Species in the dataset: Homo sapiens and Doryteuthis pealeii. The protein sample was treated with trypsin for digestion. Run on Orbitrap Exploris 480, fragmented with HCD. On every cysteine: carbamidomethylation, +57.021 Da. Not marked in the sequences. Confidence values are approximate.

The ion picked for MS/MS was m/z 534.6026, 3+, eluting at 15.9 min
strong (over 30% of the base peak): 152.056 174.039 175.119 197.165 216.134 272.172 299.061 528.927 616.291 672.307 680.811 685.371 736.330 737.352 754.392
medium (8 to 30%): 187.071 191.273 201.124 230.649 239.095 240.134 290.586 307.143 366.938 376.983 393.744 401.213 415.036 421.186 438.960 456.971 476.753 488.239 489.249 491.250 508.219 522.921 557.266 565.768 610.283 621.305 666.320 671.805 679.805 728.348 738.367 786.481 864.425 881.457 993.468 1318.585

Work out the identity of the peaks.
307.14 -> y2 +CK; 421.19 -> y3 +N; 508.22 -> y4 +S; 621.31 -> y5 +L; 736.33 -> y6 +D; 864.43 -> y7 +K; 993.47 -> y8 +E; 565.77 -> y9^2 +H; 616.29 -> y10^2 +T; 680.81 -> y11^2 +E; 737.35 -> y12^2 +I; 491.25 -> b8^2; 728.35 -> b12^2; 671.81 -> y11-H2O^2; 528.93 -> precursor-NH3^3

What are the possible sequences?
KIETHEKDLSNCK, 0.99

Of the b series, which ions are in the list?
b8 and b12.

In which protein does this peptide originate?
Kinesin heavy chain (P21613, Doryteuthis pealeii), residues 618 to 630.